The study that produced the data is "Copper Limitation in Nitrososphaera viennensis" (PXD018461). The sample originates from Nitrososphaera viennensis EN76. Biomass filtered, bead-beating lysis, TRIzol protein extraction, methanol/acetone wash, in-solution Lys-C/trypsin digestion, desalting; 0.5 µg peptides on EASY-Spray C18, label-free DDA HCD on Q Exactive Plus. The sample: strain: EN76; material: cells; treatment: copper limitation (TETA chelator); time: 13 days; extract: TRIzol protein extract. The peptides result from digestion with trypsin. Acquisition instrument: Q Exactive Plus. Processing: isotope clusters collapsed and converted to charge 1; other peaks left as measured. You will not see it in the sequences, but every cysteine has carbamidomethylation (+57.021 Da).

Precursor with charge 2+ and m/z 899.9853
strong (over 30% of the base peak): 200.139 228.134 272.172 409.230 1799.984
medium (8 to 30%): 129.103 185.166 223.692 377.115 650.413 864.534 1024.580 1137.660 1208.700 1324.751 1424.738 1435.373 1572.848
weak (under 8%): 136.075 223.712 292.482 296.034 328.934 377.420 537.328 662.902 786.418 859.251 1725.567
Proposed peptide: NIFTDALCTLLKHPR, confident
Modified residues: only the fixed ones
Molecular formula: C80H131N23O22S
Monoisotopic mass: 1797.9560 Da
Share of listed intensity explained: 58%
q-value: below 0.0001
Protein match: Putative iron (Metal) dependent repressor, DtxR family (NVIE_007560, A0A060HE87)
Residues: 123-137
Precursor neutral mass: 1797.956 Da
Fragment assignments: 200.14: a2; 228.13: b2; 272.17: y2; 409.23: y3; 537.33: y4; 650.41: y5; 786.42: y13++; 864.53: y7; 1024.58: y8; 1137.66: y9; 1208.70: y10